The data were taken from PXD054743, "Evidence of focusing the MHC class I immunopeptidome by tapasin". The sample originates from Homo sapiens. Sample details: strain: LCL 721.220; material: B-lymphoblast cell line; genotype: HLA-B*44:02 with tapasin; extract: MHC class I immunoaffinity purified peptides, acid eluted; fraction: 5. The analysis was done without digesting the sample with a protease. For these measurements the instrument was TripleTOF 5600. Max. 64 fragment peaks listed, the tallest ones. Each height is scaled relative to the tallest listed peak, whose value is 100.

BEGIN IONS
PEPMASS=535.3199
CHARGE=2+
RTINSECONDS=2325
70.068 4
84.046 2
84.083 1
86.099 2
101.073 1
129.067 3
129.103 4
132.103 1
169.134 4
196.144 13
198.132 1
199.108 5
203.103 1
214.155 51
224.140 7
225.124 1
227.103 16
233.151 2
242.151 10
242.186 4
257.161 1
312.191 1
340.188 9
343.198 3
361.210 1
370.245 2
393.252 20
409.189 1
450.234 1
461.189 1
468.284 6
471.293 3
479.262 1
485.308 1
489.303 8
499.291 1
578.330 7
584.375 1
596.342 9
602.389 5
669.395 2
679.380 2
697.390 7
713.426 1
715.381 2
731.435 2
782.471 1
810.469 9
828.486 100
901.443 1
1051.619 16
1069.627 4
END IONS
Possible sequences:
#1 QIPEIKQTL (99%)
Modifications: none | Chemical formula: C48H84N12O15 | Calculated monoisotopic mass: 1068.6179 Da | Bond coverage: 8 of 8 | Protein match: Prefoldin subunit 3 (VBP1, P61758) | Stretches of unproven order: none
Labelled peaks:
- 132.103: y1 +L
- 233.151: y2 +T
- 361.210: y3 +Q
- 489.303: y4 +K
- 602.389: y5 +I
- 731.435: y6 +E
- 828.486: y7 +P
- 471.293: y8^2 +I
- 242.151: b2 +QI
- 343.198: y3-18
- 584.375: y5-18
- 713.426: y6-18
- 810.469: y7-18
- 224.140: b2-18
- 225.124: b2-17
- 450.234: b4-18
- 101.073: a1
- 214.155: a2
- 1069.627: prec
- 199.108: internal PE-28
- 227.103: internal PE
- 242.186: internal IK
- 257.161: internal KQ
- 340.188: internal IPE
- 370.245: internal IKQ
- 468.284: internal PEIK
- 499.291: internal EIKQ
- 596.342: internal PEIKQ
- 697.390: internal PEIKQT
- 84.046: imm. E-18
- 86.099: imm. L/I